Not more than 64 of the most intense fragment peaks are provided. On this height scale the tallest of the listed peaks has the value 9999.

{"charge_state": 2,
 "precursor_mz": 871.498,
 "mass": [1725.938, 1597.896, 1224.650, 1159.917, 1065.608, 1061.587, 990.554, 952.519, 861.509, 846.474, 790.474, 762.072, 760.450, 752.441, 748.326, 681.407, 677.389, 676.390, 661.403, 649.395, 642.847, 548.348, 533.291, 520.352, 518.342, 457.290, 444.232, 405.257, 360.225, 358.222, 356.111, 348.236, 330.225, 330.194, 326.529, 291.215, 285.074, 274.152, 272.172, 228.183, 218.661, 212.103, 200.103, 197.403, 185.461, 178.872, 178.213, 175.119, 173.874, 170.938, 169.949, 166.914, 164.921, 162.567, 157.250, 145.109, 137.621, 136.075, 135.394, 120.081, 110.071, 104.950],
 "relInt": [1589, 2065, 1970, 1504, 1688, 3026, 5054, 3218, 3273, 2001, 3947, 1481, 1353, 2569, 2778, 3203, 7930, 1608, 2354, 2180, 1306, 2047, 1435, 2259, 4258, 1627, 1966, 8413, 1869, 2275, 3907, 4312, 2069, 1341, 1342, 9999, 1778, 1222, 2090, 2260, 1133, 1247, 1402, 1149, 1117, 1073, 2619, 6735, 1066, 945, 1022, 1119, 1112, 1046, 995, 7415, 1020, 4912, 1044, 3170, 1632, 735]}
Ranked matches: {"(+144.10)-MK(+144.10)EIAEAYLGGK(+144.10)": "confident"}
PTMs: an iTRAQ 4-plex tag on the N-terminus, an iTRAQ 4-plex tag on K2 and an iTRAQ 4-plex tag on K12 | Monoisotopic mass: 1740.9810 Da | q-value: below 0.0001 | Observed mass: 1740.981 Da | Residues whose order the peaks leave open: M1-K2
Annotated peaks: 136.075 is Y immonium | 145.109 is whole tag | 291.215 is y1+ | 330.225 is y2-H2O+ | 348.236 is y2+ | 405.257 is y3+ | 518.342 is y4+ | 520.352 is a2+ | 548.348 is b2+ | 649.395 is a3+ | 677.389 is b3+ | 681.407 is y5+ | 752.441 is y6+ | 790.474 is b4+ | 861.509 is b5+ | 952.519 is y8+ | 990.554 is b6+ | 1061.587 is b7+ | 1065.608 is y9+ | 1224.650 is b8+

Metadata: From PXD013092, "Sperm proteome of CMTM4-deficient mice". Sample species: Mus musculus. Sample conditions: material: sperm; itraq mix: Cmtm4 knockout and wild type. Protease used: trypsin. MS/MS acquired on Q Exactive.